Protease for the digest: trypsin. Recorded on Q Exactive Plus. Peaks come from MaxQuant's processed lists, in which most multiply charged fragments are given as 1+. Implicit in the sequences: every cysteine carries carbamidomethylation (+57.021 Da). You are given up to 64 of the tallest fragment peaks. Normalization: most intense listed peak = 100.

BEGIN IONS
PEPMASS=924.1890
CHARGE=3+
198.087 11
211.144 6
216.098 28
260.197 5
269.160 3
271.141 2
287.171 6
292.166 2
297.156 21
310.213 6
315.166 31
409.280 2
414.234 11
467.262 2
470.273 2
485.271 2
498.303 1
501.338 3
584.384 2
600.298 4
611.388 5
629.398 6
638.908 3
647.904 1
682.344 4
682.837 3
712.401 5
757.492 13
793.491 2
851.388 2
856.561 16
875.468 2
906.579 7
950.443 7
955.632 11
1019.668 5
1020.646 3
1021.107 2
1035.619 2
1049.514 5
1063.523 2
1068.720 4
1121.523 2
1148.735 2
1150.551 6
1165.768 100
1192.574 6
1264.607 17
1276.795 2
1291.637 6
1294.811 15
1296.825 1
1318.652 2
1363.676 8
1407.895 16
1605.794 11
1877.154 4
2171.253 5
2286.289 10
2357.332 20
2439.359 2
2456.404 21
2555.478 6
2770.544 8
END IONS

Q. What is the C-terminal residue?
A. Lysine, K.

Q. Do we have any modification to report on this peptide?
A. Modifications to report: none.

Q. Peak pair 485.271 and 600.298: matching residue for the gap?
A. The observed gap, 115.027, agrees with the residue mass of aspartate (D), 115.027.

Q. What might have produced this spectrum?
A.
* NTVVADMYKQNVLEPLVVKQQIIK (prob. 99%)

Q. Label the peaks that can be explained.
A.
1165.77 → y10
315.17 → b3
216.10 → b2
297.16 → b3-H2O
2456.40 → y21
2357.33 → y20
1264.61 → b11
1407.90 → y12
856.56 → y7
1294.81 → y11
757.49 → y6
414.23 → b4
955.63 → y8
1605.79 → b14
198.09 → b2-H2O
2286.29 → y19
1363.68 → b12
2770.54 → parent
629.40 → y5
287.17 → a3
310.21 → int(PLV)
211.14 → int(PL)
2555.48 → y22
1150.55 → b10
2171.25 → y18
260.20 → y2
1877.15 → y16
682.34 → b12^2+
1068.72 → y9
600.30 → b6
638.91 → y11-H2O^2+
501.34 → y4
1276.80 → y11-H2O
409.28 → int(PLVV)
2439.36 → y21-NH3
485.27 → b5
292.17 → int(YK)
1148.74 → y10-NH3
470.27 → int(KQNV)
467.26 → b5-H2O
647.90 → y11^2+
498.30 → int(KQQI)

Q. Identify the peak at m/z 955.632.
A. Ion: y8. m/z: 955.632. Corresponds to the last 8 residues (VVKQQIIK), charge 1+.

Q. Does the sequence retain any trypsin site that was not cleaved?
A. n = 2; after K9 and K19.